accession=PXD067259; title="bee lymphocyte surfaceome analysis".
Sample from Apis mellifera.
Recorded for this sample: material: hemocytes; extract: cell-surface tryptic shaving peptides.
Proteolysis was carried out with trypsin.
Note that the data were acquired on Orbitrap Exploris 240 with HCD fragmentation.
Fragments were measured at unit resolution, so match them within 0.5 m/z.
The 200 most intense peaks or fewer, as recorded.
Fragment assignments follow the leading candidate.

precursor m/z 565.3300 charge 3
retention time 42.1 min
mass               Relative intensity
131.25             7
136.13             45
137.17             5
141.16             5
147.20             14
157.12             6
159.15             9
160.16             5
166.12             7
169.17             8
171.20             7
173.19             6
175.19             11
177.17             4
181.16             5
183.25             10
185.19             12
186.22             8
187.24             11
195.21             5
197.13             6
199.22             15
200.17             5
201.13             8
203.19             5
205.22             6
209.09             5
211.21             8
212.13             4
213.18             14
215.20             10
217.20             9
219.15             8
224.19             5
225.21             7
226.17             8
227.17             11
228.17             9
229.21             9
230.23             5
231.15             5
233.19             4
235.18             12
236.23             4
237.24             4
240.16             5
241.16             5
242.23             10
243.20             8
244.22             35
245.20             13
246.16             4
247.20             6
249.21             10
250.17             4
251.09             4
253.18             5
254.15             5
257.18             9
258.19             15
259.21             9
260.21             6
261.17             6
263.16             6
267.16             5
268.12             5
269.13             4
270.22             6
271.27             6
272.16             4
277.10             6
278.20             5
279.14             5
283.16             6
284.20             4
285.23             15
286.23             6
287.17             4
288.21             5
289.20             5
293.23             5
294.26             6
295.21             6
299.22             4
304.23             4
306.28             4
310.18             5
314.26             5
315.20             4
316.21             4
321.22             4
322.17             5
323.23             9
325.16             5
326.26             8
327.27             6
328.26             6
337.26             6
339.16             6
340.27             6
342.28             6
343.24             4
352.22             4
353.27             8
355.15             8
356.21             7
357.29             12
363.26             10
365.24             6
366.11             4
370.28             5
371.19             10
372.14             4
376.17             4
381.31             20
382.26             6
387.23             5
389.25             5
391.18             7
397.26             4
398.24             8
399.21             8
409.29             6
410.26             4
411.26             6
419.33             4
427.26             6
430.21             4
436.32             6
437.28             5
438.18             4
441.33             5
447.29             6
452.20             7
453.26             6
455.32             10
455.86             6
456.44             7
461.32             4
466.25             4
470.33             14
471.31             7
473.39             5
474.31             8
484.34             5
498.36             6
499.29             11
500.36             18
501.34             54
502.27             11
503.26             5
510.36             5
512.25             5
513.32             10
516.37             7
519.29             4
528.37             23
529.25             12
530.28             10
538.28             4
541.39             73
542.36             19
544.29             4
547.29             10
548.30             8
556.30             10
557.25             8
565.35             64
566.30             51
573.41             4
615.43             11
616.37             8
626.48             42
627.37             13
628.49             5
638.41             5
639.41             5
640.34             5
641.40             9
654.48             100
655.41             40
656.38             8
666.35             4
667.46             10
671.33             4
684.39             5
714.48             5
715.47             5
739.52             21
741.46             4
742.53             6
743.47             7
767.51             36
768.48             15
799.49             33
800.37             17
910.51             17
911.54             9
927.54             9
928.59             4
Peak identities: 147.20: y1, 211.21: b2-NH3, 226.17: y2-H2O, 227.17: y2-NH3, 244.22: y2, 357.29: b3, 363.26: y3-H2O, 381.31: y3, 382.26: y3 isotope, 470.33: b4, 528.37: y4, 541.39: b5, 542.36: b5 isotope, 626.48: a6, 641.40: y5, 654.48: b6, 655.41: b6 isotope, 742.53: y6, 767.51: b7, 768.48: b7 isotope, 799.49: y7, 800.37: y7 isotope, 927.54: y8, 928.59: y8 isotope
Putative peptide: RAELALLQGTLFHPK (99%)
Modified residues: none | Error: +0.4 ppm | Matched intensity: 29% | Bonds covered: 12 of 14 | Source protein: Enoyl-CoA delta isomerase 1, mitochondrial (LOC552000, A0A7M7R9Y8) | Protein positions: 178-192 | Taxon: Apis mellifera | Precursor neutral mass: 1692.968 Da